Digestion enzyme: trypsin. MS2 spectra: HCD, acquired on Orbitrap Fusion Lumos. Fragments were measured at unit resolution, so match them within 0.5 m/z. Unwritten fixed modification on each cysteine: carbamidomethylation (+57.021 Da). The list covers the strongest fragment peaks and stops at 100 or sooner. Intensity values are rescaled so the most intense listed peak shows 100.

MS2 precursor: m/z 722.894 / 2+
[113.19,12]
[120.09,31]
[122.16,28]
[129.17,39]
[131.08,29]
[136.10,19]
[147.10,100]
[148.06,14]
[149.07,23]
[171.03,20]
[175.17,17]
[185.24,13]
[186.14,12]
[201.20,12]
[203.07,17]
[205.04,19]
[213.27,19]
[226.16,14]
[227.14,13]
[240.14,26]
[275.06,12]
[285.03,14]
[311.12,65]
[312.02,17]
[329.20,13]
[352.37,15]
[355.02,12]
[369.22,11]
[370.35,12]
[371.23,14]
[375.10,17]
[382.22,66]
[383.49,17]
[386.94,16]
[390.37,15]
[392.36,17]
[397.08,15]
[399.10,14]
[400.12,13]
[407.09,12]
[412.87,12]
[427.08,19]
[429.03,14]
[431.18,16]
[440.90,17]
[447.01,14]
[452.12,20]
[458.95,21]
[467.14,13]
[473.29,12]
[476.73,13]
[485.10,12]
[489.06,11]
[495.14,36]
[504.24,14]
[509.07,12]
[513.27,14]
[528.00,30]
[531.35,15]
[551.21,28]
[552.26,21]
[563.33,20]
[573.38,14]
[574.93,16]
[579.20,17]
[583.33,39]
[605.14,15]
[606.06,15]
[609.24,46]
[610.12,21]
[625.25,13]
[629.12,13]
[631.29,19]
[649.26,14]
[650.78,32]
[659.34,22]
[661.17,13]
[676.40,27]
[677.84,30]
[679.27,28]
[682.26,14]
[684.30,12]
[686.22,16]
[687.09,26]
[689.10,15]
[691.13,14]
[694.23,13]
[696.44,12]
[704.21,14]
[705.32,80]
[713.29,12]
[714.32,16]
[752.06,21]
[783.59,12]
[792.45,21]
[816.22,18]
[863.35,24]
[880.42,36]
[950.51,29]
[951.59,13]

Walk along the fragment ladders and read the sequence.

The precursor, m/z 722.894 with charge state 2+, has neutral mass 1443.773 Da.

y series, read from the C-terminus, beginning at water plus a proton (19.018):
y1 147.10: +128.08 = K/Q
y2 275.06: +127.96 = K/Q
y4 551.21: +276.15 = a gap that may be E + F, or E + M(+15.99), or L/I + Y (this step gives no order)
y5 679.27: +128.06 = K/Q
y6 792.45: +113.18 = L/I
y7 863.35: +70.90 = A
y8 950.51: +87.16 = S
Gap between the last y ion and the whole peptide (MH+): 494.27 = an unresolved gap

The b series goes from the N-terminus, and its starting value is a proton (1.007):
b ion 240.14: +239.13 = an unresolved gap
b ion 311.12: +70.98 = A
b ion 382.22: +71.10 = A
b ion 495.14: +112.92 = L/I

Sequence with mass gaps: (239.13 Da)AALSAL(K/Q)(276.15 Da)(K/Q)(K/Q). I and L are not distinguished.

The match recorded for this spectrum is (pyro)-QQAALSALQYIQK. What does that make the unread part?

(pyro)-QQ accounts for the 239.13 gap (calc. 239.091).
YI accounts for the 276.15 gap (calc. 276.147).
Whole peptide: calculated 1443.772 Da, measured 1443.773.

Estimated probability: 99%
Assignments: y(1) (147.10) | y(2) (275.06) | y(4) (551.21) | y(5) (679.27) | y(6) (792.45) | y(7) (863.35) | y(8) (950.51) | b(2) (240.14) | b(3) (311.12) | b(4) (382.22) | b(5) (495.14) | y(1)-H2O (129.17) | imm(Y) (136.10) | y(8) isotope (951.59)